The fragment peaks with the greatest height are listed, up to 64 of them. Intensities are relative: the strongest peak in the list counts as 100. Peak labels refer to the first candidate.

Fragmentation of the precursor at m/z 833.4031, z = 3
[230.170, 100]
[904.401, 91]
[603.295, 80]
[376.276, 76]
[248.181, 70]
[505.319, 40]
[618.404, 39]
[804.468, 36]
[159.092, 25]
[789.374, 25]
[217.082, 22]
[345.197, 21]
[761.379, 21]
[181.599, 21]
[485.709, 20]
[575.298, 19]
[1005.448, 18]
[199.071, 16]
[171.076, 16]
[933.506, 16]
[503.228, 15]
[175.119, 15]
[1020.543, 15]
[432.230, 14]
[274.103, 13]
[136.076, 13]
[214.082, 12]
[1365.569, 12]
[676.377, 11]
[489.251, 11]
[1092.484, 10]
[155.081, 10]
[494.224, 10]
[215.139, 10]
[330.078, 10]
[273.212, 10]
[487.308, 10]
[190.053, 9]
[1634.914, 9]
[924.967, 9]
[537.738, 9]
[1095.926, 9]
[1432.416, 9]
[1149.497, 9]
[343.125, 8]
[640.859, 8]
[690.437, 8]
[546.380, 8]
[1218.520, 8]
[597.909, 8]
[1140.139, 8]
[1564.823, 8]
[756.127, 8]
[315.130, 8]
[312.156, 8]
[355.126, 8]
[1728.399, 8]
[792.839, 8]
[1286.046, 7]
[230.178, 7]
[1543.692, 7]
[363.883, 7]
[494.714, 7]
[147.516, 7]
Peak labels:
m/z 376.276: y1
m/z 505.319: y2
m/z 618.404: y3
m/z 804.468: y5
m/z 933.506: y6
m/z 1020.543: y7
m/z 345.197: b1
m/z 432.230: b2
m/z 489.251: b3
m/z 603.295: b4
m/z 789.374: b5
m/z 904.401: b6
m/z 1005.448: b7
m/z 1092.484: b8
m/z 1149.497: b9
m/z 1365.569: b11
m/z 487.308: y2-H2O
m/z 1218.520: b10-H2O
m/z 575.298: a4
m/z 761.379: a5
m/z 199.071: internal DT-H2O
m/z 217.082: internal DT
m/z 274.103: internal GSE
m/z 159.092: imm(W)
m/z 230.170: cleaved tag
Assignment: [TMT6plex]-DSGNWDTSGSELSEGELEK[TMT6plex]
Posterior probability: 99%
Calculated monoisotopic mass: 2497.1862 Da
Cleavages seen: 16 of 18
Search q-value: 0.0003
Organism: Rattus norvegicus

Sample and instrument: Sampled organism(s): Rattus norvegicus. Sample conditions: material: whole brain. The proteins had been digested by trypsin. The fragmentation method was HCD, and the measurements were made on Orbitrap Fusion.